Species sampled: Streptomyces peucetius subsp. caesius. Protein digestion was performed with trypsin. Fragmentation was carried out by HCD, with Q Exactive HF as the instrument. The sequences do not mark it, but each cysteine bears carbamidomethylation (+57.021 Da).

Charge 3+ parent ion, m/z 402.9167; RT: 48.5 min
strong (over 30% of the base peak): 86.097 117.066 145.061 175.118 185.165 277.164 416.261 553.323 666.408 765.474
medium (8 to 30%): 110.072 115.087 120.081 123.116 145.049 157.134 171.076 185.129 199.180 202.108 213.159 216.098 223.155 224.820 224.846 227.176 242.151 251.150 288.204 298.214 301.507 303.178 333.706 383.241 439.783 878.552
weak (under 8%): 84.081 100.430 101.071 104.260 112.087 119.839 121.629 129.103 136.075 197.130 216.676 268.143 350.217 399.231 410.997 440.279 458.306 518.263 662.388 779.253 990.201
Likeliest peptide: SGALLVLHLGAR [firm, 99%]
PTMs: none
Formula: C54H95N17O14
Theoretical neutral mass: 1205.7244 Da
Precursor error: +3.2 ppm
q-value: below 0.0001
Species: Streptomyces peucetius
Measured neutral mass: 1205.728 Da
Residues the ladder does not order: S1-G2, G10-A11
Assigned peaks:
86.097,imm L/I
110.072,imm H
112.087,imm R-NH3
117.066,a2
145.061,b2
157.134,int. AL-CO
175.118,y1
185.129,int. AL
185.165,int. LV-CO
199.180,int. LL-CO
213.159,int. LV
216.098,b3
223.155,int. LH-CO
227.176,int. LL
242.151,int. GAL
251.150,int. LH
277.164,y5^2+
298.214,int. ALL
303.178,y3
333.706,y6^2+
350.217,int. VLH
383.241,y7^2+
399.231,y4-NH3
416.261,y4
439.783,y8^2+
553.323,y5
666.408,y6
765.474,y7
878.552,y8